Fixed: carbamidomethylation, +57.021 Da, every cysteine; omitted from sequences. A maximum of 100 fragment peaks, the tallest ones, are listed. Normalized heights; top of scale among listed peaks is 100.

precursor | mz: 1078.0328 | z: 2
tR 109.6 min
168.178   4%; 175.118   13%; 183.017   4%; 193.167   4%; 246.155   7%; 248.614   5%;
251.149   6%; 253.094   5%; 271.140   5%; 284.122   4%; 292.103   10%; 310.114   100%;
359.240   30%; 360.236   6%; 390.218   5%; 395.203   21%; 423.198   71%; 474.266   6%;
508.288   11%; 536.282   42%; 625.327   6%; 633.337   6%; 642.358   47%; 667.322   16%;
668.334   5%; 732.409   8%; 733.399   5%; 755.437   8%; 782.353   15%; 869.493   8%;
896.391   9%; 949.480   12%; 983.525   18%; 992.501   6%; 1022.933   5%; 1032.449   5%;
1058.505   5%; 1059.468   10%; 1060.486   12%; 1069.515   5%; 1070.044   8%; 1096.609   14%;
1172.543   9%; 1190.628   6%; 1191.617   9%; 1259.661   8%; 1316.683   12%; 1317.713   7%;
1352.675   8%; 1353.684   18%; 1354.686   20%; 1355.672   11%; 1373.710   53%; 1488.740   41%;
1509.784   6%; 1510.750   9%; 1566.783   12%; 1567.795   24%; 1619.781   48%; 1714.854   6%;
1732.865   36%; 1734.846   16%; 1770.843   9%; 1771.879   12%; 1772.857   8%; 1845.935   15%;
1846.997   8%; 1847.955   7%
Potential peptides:
1. DGHLLMDGGYINNLPADIAR - very high
PTMs: none
Calculated monoisotopic mass: 2154.0528 Da
Bonds covered: 15 of 19
From protein: Patatin-like phospholipase domain-containing protein 6 (PNPLA6, Q8IY17)
Position in protein: 1128-1147
Protein's organism: Homo sapiens
Peak annotations: 175.118 is y1 | 246.155 is y2 | 251.149 is int HL | 284.122 is int PAD | 292.103 is b3-H2O | 310.114 is b3 | 359.240 is y3 | 395.203 is a4 | 423.198 is b4 | 474.266 is y4 | 508.288 is a5 | 536.282 is b5 | 625.327 is y6-NH3 | 642.358 is y6 | 667.322 is b6 | 755.437 is y7 | 782.353 is b7 | 896.391 is b9 | 983.525 is y9 | 1069.515 is prec-NH3++ | 1096.609 is y10 | 1172.543 is b11 | 1259.661 is y11 | 1316.683 is y12 | 1373.710 is y13 | 1488.740 is y14 | 1619.781 is y15 | 1714.854 is y16-H2O | 1732.865 is y16 | 1845.935 is y17

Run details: Species: Homo sapiens. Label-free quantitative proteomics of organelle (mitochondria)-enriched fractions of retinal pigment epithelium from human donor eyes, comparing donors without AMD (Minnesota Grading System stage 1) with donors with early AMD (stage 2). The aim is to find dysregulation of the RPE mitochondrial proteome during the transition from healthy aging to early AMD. Proteins were cut into peptides with trypsin. The data come from Orbitrap Fusion Lumos.